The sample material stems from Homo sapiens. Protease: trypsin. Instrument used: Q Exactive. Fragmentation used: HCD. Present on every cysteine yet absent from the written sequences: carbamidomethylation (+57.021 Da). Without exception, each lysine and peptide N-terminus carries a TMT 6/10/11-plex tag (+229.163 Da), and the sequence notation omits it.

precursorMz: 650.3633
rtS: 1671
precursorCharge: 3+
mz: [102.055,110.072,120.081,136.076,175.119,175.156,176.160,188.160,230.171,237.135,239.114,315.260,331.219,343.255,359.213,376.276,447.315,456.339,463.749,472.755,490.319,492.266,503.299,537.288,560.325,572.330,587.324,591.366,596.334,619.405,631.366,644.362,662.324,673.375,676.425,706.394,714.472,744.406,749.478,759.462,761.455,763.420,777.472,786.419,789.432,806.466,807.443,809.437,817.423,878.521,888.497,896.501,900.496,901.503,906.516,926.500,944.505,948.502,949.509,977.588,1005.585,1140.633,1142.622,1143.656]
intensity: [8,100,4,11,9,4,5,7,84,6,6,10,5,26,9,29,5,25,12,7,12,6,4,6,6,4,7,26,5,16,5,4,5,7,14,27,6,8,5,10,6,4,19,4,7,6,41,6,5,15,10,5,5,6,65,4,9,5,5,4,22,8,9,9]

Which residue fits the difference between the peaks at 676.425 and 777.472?
The gap equals 101.047 and corresponds to threonine (T), which has a residue mass of 101.048.

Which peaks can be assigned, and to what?
376.28 (y(1) +K), 490.32 (y(2) +N), 591.37 (y(3) +T), 706.39 (y(4) +D), 807.44 (y(5) +T), 944.51 (y(6) +H), 472.76 (y(6)^2), 343.26 (b(1) +L), 456.34 (b(2) +L), 619.41 (b(3) +Y), 676.43 (b(4) +G), 777.47 (b(5) +T), 906.52 (b(6) +E), 1005.59 (b(7) +V), 789.43 (y(5)-18), 926.50 (y(6)-18), 463.75 (y(6)-18^2), 759.46 (b(5)-18), 888.50 (b(6)-18), 315.26 (a(1)), 749.48 (a(5)), 878.52 (a(6)), 977.59 (a(7)), 644.36 (precursor-18^3), 237.14 (internal VH), 239.11 (internal HT), 102.06 (Imm-E), 110.07 (Imm-H), 136.08 (Imm-Y), 230.17 (tag ion)

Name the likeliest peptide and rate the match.
1) LLYGTEVHTDTNK	near certain

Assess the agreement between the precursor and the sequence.
Calc. m/z 650.3630, error +0.5 ppm.

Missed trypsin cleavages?
Missed sites: 0.

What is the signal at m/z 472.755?
It is y(6)^2 at m/z 472.755: the last 6 residues (HTDTNK), charge 2+.

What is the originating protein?
Chloride intracellular channel protein 1 (CLIC1, O00299), residues 67 to 79.